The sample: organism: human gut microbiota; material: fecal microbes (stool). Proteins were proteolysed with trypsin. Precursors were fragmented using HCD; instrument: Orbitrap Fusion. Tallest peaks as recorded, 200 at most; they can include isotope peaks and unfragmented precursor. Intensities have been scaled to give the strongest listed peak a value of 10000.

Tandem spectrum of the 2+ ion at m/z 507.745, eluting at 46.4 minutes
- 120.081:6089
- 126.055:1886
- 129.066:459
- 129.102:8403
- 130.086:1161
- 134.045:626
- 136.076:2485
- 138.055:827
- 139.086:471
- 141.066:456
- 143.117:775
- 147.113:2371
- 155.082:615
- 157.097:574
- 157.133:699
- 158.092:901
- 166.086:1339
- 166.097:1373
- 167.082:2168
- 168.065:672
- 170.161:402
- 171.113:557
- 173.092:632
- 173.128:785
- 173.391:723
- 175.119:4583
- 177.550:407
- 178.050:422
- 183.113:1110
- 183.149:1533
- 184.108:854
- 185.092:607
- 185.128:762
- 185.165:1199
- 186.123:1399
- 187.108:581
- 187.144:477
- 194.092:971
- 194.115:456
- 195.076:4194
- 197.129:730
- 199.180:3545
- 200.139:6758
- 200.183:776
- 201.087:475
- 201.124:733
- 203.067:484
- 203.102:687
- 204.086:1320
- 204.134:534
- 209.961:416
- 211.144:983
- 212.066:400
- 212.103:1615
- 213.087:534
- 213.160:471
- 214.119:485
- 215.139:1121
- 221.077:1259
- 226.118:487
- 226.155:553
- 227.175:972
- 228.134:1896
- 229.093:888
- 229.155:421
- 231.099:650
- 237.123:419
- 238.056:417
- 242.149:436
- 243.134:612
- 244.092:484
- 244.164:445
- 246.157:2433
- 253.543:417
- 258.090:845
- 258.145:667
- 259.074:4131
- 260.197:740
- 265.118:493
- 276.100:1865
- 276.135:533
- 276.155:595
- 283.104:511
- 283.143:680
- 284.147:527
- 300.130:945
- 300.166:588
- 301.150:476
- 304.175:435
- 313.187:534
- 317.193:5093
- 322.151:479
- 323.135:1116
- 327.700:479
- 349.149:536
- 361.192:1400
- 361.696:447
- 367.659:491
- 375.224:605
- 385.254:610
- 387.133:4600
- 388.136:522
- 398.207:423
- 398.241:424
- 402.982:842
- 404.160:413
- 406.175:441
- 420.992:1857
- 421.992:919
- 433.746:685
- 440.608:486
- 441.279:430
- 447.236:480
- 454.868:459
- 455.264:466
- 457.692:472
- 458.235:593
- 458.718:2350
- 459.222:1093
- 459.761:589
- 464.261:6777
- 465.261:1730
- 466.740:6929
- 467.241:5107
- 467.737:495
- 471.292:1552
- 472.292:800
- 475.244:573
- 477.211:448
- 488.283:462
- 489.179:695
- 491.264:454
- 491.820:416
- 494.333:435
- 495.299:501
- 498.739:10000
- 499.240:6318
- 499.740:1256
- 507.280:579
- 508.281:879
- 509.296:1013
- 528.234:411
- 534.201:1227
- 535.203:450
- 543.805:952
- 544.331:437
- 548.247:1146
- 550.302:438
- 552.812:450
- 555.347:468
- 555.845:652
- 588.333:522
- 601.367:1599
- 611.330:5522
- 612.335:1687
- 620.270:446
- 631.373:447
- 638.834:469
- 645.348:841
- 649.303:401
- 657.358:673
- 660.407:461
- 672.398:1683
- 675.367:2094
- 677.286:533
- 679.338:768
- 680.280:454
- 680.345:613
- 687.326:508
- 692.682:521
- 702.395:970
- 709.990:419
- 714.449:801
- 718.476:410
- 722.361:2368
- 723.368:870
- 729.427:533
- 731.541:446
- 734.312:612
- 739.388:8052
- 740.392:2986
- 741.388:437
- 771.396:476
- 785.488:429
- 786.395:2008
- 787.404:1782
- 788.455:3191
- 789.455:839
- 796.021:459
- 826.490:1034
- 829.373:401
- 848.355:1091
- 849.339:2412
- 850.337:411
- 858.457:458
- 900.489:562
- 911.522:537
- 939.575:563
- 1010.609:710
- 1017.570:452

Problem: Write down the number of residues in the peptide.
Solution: Number of residues: 8.

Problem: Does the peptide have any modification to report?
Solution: Yes. Modification entry: oxidation on M2.

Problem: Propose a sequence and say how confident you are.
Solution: QM[+15.9949]QFFAAR
P(correct): 99%

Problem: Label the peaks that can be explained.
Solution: [(120.081, "Imm-F"), (158.092, "y1-NH3"), (175.119, "y1"), (212.103, "b2-CH4SO"), (246.157, "y2"), (258.090, "b2-H2O"), (259.074, "b2-NH3"), (276.100, "b2"), (300.166, "y3-NH3"), (317.193, "y3"), (387.133, "b3-NH3"), (388.136, "b3-NH3 M+1"), (404.160, "b3"), (447.236, "y4-NH3"), (464.261, "y4"), (465.261, "y4 M+1"), (498.739, "p-H2O++"), (499.240, "p-H2O++ M+1"), (499.740, "p-H2O++ M+2"), (534.201, "b4-NH3"), (535.203, "b4-NH3 M+1"), (611.330, "y5"), (612.335, "y5 M+1"), (680.280, "b5-H2O"), (722.361, "y6-NH3"), (723.368, "y6-NH3 M+1"), (739.388, "y6"), (740.392, "y6 M+1")]